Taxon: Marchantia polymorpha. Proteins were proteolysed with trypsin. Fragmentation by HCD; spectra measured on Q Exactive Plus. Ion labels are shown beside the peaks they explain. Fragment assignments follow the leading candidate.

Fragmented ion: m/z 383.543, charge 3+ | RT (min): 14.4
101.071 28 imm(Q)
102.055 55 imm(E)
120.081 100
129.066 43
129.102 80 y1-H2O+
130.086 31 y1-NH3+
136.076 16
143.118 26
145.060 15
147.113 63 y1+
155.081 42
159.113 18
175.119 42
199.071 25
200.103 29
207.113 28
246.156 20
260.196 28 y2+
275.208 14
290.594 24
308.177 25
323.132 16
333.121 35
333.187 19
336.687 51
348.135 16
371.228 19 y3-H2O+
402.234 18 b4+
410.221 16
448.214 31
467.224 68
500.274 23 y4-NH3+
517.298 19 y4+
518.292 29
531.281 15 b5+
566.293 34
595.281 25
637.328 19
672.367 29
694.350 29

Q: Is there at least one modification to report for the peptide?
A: No modifications to list.

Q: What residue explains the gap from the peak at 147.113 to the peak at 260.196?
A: The spacing comes out at 113.083. That corresponds to leucine or isoleucine (L/I), residue mass 113.084.

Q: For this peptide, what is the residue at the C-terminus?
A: K = lysine.

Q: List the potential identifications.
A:
1) KSVSETQELK, near certain
Another precursor seems to contribute: AGAVYER, charge 2, m/z 383.20; its peaks: 129.066: b2+ | 175.119: y1+ | 200.103: b3+ | 467.224: y3+ | 566.293: y4+ | 637.328: y5+ | 694.350: y6+